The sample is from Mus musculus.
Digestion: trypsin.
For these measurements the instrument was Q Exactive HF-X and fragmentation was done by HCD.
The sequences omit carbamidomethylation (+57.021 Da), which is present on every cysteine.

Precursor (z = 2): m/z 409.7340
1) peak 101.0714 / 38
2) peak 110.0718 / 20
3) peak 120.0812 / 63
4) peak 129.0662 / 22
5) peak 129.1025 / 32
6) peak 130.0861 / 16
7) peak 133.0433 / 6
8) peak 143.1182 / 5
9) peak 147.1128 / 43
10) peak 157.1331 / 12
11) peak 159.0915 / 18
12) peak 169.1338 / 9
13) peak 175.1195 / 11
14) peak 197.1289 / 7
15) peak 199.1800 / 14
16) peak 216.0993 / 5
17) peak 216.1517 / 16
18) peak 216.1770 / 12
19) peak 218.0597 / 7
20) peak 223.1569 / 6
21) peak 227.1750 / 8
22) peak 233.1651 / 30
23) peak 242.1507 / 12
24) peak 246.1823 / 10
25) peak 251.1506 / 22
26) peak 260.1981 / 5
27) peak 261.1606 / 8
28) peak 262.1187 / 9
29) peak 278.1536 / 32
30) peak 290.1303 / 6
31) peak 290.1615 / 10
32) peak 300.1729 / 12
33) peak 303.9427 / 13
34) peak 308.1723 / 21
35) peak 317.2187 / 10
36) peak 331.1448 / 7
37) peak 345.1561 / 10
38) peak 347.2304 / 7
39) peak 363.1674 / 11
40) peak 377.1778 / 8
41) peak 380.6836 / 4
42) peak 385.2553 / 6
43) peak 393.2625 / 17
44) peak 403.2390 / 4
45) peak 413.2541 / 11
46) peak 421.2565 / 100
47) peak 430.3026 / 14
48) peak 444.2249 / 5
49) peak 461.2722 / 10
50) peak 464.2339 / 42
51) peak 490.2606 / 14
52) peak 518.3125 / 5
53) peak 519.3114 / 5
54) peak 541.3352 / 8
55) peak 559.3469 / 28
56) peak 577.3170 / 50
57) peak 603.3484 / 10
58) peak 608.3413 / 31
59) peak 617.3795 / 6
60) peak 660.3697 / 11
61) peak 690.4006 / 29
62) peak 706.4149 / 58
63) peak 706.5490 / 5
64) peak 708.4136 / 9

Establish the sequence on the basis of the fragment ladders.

Precursor m/z 409.7340, charge 2+, neutral mass 817.453 Da.

y-ion ladder, read starting at the C-terminus, from H2O plus a proton (19.018):
y1 147.1128: +128.0950 = K
y2 278.1536: +131.0408 = M
y3 464.2339: +186.0803 = W
y4 577.3170: +113.0831 = L/I
y5 690.4006: +113.0836 = L/I
Taking the last y ion from MH+ leaves 128.06 = a gap that fits Q, or A + G (order open)

b fragments, read from the N-terminus, starting with one proton (1.007):
b? 129.0662: +128.0589 = a gap that fits Q, or A + G (order open)
b? 242.1507: +113.0845 = L/I

These singly charged ions give only part of the sequence: [128.0589]LLWMK. L stands for leucine or isoleucine, which have the same mass.

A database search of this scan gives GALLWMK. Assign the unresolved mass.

GA weighs 128.059, for the gap of 128.0589.
Peptide mass: 817.452 Da (calculated).

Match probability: 95%
Assigned peaks:
577.3170 → y4
147.1128 → y1
464.2339 → y3
101.0714 → a2
129.1025 → y1-H2O
278.1536 → y2
690.4006 → y5
129.0662 → b2
159.0915 → immonium W
130.0861 → y1-NH3
242.1507 → b3
413.2541 → int. LLW
Likely also present: HLGLPVFNTVK, 3+, precursor 408.91. Ions: y2 246.1823, b2 251.1506, b3 308.1723, y3 347.2304, b4 421.2565, y4 461.2722, b5 518.3125, y5 608.3413, b6 617.3795